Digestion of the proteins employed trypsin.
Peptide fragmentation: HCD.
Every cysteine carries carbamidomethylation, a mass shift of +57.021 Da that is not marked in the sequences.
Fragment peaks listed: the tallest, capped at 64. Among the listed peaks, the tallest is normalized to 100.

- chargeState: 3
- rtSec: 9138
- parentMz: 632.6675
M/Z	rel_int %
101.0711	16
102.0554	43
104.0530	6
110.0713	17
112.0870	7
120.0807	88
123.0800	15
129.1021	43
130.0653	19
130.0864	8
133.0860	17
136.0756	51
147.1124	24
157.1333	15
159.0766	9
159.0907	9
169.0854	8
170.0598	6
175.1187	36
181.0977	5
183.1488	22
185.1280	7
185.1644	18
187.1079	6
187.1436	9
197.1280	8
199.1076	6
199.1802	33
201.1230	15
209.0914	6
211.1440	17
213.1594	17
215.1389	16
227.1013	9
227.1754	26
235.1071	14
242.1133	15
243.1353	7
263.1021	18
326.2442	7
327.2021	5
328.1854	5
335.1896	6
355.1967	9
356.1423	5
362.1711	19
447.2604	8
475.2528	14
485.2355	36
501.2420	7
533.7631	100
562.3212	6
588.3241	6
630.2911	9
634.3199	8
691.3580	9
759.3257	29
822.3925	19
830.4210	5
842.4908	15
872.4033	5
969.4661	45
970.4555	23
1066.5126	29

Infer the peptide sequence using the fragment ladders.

A neutral mass of 1894.981 Da follows from the precursor at m/z 632.6675 with charge 3+.

y series read C-terminus first; origin at water plus a proton (19.018):
y1 175.1187: +156.1009 = R
y3 501.2420: +326.1233 = a gap consistent with Y + Y
y4 630.2911: +129.0491 = E
y5 759.3257: +129.0346 = E
y6 872.4033: +113.0776 = L/I
y7 969.4661: +97.0628 = P
y8 1066.5126: +97.0465 = P
From the final y ion to the whole peptide (MH+): 829.48 = a stretch of undetermined residues

The b ladder begins at 1.007 (a proton) and is read from the N-terminus:
b2 263.1021: +262.0948 = tentatively D + F, or M + M, order unknown
b3 362.1711: +99.0690 = V
b4 475.2528: +113.0817 = L/I

Across the two ladders, b 475.2528 to the complement of y 1066.5126: 355.23 = a stretch of undetermined residues

Partial sequence: {262.0948}VL{355.23}PPLEE{326.1233}R. L = Leu or Ile.

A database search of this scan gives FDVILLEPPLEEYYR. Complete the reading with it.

FD weighs 262.095, for the gap of 262.0948.
LLE weighs 355.211, for the gap of 355.23.
YY weighs 326.127, for the gap of 326.1233.
Its calculated mass is 1894.972 Da, and the precursor gives 1894.981.

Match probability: 99%
Labelled peaks: 175.12 [y1 +R]; 501.24 [y3 +YY]; 630.29 [y4 +E]; 759.33 [y5 +E]; 872.40 [y6 +L]; 969.47 [y7 +P]; 485.24 [y7^2+]; 1066.51 [y8 +P]; 533.76 [y8^2+]; 263.10 [b2 +FD]; 362.17 [b3 +V]; 475.25 [b4 +I]; 235.11 [a2]; 447.26 [a4]; 183.15 [internal PL-28]; 185.16 [internal VI-28]; 199.11 [internal EP-28]; 199.18 [internal IL-28]; 209.09 [internal EP-18]; 211.14 [internal PL]; 213.16 [internal VI]; 215.14 [internal LE-28]; 227.10 [internal EP]; 227.18 [internal IL]; 243.14 [internal LE]; 326.24 [internal VIL]; 328.19 [internal DVI]; 102.06 [immonium E]; 112.09 [immonium R-17]; 120.08 [immonium F]; 136.08 [immonium Y]